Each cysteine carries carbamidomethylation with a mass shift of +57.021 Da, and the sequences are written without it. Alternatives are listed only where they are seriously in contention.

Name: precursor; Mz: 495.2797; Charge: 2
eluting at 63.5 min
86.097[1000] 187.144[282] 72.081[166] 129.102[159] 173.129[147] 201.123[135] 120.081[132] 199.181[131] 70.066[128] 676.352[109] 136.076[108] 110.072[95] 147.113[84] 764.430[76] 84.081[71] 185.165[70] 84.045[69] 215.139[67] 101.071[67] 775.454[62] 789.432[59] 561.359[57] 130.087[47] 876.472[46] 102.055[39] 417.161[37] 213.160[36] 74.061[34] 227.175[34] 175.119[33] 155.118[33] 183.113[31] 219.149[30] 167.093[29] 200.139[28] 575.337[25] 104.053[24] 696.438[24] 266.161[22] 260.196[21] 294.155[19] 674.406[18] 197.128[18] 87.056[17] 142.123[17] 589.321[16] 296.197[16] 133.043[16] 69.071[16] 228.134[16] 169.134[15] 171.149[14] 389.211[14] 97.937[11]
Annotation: y1 +K = 147.113; y2 +I = 260.196; y5 +EEA = 589.321; y6 +S = 676.352; y7 +I = 789.432; y8 +S = 876.472; b2 +LS = 201.123; y1-H2O = 129.102; y1-NH3 = 130.087; b2-H2O = 183.113; b3-H2O = 296.197; a2 = 173.129; SEEA internal = 417.161; E-H2O immonium = 84.045; K-NH3 immonium = 84.081; L/I immonium = 86.097; E immonium = 102.055
Leading candidate: LSISEEAIK (confidence 99%)
Elemental formula: C43H76N10O16
Mass error: +0.8 ppm
Explained intensity: 51%
Bond coverage: 6 of 8
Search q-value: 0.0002
Protein: C2 domain-containing protein (NEMVEDRAFT_v1g50268, A7SHC0)
Residues: 534-542
Taxon: Nematostella vectensis
Measured neutral mass: 988.545 Da
Order taken from the database: E5-A7

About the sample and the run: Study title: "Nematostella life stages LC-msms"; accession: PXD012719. Biological source: Nematostella vectensis. The peptides result from digestion with trypsin. Instrument: Q Exactive; fragmentation: HCD.